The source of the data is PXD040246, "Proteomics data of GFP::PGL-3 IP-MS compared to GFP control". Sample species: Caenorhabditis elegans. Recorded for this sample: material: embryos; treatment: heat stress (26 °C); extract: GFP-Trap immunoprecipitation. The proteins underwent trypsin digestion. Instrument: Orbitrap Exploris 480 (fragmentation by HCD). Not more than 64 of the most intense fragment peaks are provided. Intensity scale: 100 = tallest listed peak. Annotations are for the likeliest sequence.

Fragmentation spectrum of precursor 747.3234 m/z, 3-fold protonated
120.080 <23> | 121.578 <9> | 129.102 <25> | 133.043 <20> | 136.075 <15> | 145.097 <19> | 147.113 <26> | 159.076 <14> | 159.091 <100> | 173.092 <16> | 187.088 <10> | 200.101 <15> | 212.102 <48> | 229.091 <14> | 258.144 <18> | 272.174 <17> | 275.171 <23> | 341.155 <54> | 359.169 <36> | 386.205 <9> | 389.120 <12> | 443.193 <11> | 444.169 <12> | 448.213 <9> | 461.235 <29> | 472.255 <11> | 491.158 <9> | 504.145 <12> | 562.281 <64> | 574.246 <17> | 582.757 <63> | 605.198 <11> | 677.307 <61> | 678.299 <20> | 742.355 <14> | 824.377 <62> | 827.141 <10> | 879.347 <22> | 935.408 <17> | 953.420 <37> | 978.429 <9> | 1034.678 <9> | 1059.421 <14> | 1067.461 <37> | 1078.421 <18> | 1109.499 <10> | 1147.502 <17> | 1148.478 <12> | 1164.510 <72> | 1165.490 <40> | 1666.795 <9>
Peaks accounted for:
ion	m/z
imm F	120.080
y1-H2O	129.102
imm C(cam)	133.043
a2	145.097
y1	147.113
int TG	159.076
imm W	159.091
b2	173.092
int PN	212.102
int NN	229.091
y2-NH3	258.144
y2	275.171
b3-H2O	341.155
b3	359.169
y3-H2O	386.205
int NNC[Carbamidomethyl]	389.120
y4	461.235
b4	472.255
int NC[Carbamidomethyl]DT	491.158
y5	562.281
y10-NH3^2+	574.246
y10^2+	582.757
y6	677.307
y7	824.377
y8-H2O	935.408
y8	953.420
b9-NH3	1059.421
y9	1067.461
y10-NH3	1147.502
y10	1164.510
Peptide matches: {"ATWLNNC[Carbamidomethyl]DTPNEFDTGEQK": 0.99}
Molecular formula: C94H138N26O36S
Error: -0.2 ppm
Intensity explained: 76%
Bond coverage: 12 of 18
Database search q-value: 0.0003
Source protein: Phosphatidylinositol 3,4,5-trisphosphate 3-phosphatase and dual-specificity protein phosphatase daf-18 (daf-18, G5EE01)
Taxon: Caenorhabditis elegans
Precursor neutral mass: 2238.948 Da
Residues whose order the peaks leave open: A1-T2, N5-T9, G16-E17